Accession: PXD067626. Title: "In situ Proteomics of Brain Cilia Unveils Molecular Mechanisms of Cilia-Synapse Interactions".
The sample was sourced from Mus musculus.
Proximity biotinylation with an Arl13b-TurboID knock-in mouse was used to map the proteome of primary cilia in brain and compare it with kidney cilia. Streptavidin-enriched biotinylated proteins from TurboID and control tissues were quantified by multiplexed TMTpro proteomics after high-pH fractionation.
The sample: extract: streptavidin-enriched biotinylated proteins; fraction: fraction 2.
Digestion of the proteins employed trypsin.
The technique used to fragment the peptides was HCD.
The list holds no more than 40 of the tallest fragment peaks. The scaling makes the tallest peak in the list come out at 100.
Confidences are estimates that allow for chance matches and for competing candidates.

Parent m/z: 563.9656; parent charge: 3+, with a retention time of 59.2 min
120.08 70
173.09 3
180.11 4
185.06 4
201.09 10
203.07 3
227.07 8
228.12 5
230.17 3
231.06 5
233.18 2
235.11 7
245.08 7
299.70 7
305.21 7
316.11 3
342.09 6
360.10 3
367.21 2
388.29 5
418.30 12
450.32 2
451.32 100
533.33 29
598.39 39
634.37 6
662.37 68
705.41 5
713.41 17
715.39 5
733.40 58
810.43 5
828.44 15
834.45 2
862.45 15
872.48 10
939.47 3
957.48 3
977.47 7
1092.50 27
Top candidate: (+304.21)-LDEAEDDFK(+304.21) [high]
Modifications: a TMTpro tag on the N-terminus and a TMTpro tag on K9 | Chemical formula: C62[13C]14H118N12[15N]4O26 | Mass error: -0.3 ppm | Share of listed intensity explained: 92% | Stretches of unproven order: none
Interpreted peaks:
| m/z | ion |
|---|---|
| 120.08 | imm(F) |
| 173.09 | internal EA-CO |
| 201.09 | internal EA |
| 203.07 | internal DD-CO |
| 227.07 | internal DE-H2O |
| 231.06 | internal DD |
| 245.08 | internal DE |
| 299.70 | y2^2 |
| 305.21 | intact tag |
| 316.11 | internal DEA |
| 342.09 | internal EDD-H2O |
| 360.10 | internal EDD |
| 418.30 | b1 |
| 451.32 | y1 |
| 533.33 | b2 |
| 598.39 | y2 |
| 634.37 | a3 |
| 662.37 | b3 |
| 705.41 | a4 |
| 713.41 | y3 |
| 715.39 | b4-H2O |
| 733.40 | b4 |
| 810.43 | y4-H2O |
| 828.44 | y4 |
| 834.45 | a5 |
| 862.45 | b5 |
| 939.47 | y5-H2O |
| 957.48 | y5 |
| 977.47 | b6 |
| 1092.50 | b7 |